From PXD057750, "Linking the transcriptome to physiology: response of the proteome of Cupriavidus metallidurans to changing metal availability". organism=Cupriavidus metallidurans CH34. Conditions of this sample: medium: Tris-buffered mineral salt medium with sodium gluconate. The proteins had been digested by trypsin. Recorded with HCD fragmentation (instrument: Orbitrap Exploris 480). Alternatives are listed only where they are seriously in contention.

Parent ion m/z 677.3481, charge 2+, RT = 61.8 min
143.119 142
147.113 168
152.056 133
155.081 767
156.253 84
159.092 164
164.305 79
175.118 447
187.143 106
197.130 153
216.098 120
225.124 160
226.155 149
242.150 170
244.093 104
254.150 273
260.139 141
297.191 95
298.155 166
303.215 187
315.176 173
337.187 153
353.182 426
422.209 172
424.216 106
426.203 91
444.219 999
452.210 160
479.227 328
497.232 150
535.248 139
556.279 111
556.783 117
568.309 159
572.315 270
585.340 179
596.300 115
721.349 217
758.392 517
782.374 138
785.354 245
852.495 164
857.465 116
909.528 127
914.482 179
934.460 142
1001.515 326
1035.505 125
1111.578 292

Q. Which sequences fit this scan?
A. [-17.0265]-QIQSGVWKPGDR, probability 0.99

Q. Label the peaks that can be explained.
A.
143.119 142 unassigned
147.113 168 unassigned
152.056 133 unassigned
155.081 767 internal-PG
156.253 84 unassigned
159.092 164 imm. W
164.305 79 unassigned
175.118 447 y1
187.143 106 unassigned
197.130 153 a2
216.098 120 internal-QS
225.124 160 b2
226.155 149 internal-KP
242.150 170 internal-IQ
244.093 104 unassigned
254.150 273 unassigned
260.139 141 unassigned
297.191 95 unassigned
298.155 166 unassigned
303.215 187 unassigned
315.176 173 unassigned
337.187 153 unassigned
353.182 426 b3
422.209 172 b4-H2O
424.216 106 unassigned
426.203 91 y4-H2O
444.219 999 y4
452.210 160 unassigned
479.227 328 b5-H2O
497.232 150 b5
535.248 139 unassigned
556.279 111 y10-H2O++
556.783 117 y10-NH3++
568.309 159 a6
572.315 270 y5
585.340 179 unassigned
596.300 115 b6
721.349 217 unassigned
758.392 517 y6
782.374 138 b7
785.354 245 unassigned
852.495 164 unassigned
857.465 116 y7
909.528 127 unassigned
914.482 179 y8
934.460 142 unassigned
1001.515 326 y9
1035.505 125 unassigned
1111.578 292 y10-H2O

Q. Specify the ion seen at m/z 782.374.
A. The ion at m/z 782.374 is b7, corresponding to the first 7 residues (QIQSGVW), charge 1+.

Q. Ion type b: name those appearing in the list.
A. b2, b3, b5, b6 and b7.